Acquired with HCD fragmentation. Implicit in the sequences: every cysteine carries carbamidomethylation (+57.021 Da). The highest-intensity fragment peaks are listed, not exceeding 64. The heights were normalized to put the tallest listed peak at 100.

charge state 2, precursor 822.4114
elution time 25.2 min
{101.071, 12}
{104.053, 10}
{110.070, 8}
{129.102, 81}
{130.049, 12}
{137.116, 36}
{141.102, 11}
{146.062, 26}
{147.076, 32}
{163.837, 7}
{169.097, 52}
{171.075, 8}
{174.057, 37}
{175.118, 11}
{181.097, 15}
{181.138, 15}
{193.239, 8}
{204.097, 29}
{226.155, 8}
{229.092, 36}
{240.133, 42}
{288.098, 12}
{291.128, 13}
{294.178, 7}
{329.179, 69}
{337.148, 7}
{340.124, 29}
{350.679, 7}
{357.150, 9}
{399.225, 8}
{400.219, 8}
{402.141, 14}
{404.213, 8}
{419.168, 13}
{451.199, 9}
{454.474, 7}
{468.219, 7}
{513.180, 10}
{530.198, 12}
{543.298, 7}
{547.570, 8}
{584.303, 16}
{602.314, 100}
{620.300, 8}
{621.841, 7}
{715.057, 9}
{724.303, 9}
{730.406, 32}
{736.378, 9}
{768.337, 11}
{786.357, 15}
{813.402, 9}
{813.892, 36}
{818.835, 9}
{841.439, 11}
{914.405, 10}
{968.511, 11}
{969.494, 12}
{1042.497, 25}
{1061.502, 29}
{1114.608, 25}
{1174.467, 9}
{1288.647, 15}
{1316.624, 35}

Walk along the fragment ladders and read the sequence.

Precursor: m/z 822.4114; charge: 2+; neutral mass: 1642.808 Da.

The y series is read from the C-terminus and starts from water plus a proton (19.018):
y1 147.076: +128.058 = Q
y2 204.097: +57.021 = G
y3 291.128: +87.031 = S
y4 404.213: +113.085 = L/I
y6 602.314: +198.101 = a gap consistent with P + T
y7 730.406: +128.092 = K
y ion 1114.608: +384.202 = an unread stretch
Subtracting the last y ion from MH+: 529.21 = an unread stretch

b ladder from the N-terminus, baseline proton = 1.007:
b1 174.057: +173.050 = M with the terminal +42.01
b2 288.098: +114.041 = N
b3 402.141: +114.043 = N
b4 530.198: +128.057 = Q
b6 786.357: +256.159 = a gap consistent with K + Q
b7 914.405: +128.048 = Q
b8 1042.497: +128.092 = K

So far the sequence reads [+42.0106]-MNNQ(256.159 Da)QK(198.101 Da)LSGQ, with masses in place of the unread parts. Each L may be isoleucine.

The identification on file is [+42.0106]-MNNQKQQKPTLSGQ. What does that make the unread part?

256.159 = KQ (calculated 256.154)
198.101 = PT (calculated 198.100)
The whole peptide comes to 1642.810 Da, against 1642.808 measured.

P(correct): 99%
Ion assignments: y1 (147.08); y2 (204.10); y3 (291.13); y4 (404.21); y6 (602.31); y7 (730.41); y10 (1114.61); y11++ (621.84); b1 (174.06); b2 (288.10); b3 (402.14); b4 (530.20); b6 (786.36); b7 (914.41); b8 (1042.50); y1-NH3 (130.05); y6-H2O (584.30); y8-NH3 (841.44); y9-H2O (968.51); y9-NH3 (969.49); b4-NH3 (513.18); b6-H2O (768.34); a1 (146.06); prec-H2O++ (813.40); prec-NH3++ (813.89); internal-KP (226.16); internal-NN (229.09); internal-NNQ (357.15); internal-PTLS (399.23); immonium Q (101.07); immonium M (104.05)